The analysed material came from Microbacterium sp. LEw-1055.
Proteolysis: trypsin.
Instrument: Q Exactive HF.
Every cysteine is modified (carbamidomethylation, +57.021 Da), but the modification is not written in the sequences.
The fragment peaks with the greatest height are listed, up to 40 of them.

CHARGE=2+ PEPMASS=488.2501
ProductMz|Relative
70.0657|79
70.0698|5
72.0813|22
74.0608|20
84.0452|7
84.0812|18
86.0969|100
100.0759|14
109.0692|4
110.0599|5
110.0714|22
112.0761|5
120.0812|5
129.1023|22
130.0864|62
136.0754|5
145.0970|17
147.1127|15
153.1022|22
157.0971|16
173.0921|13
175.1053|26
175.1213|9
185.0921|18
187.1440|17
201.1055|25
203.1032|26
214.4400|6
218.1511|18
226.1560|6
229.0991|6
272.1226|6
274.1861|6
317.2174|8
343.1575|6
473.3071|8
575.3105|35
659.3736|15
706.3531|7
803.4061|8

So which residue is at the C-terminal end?
R, that is, arginine.

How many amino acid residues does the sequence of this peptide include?
A total of 9 residues.

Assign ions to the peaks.
immonium L/I (86.10); immonium P (70.07); y5+ (575.31); immonium T (74.06); a2+ (145.10); b2+ (173.09); y1+ (175.12); y7+ (803.41); y6+ (706.35); immonium E-H2O (84.05)

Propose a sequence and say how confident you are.
ATPMGEITR
Est. probability: 0.98

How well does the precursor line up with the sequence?
The m/z calculates to 488.2500, so the error is +0.1 ppm.

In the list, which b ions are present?
b2.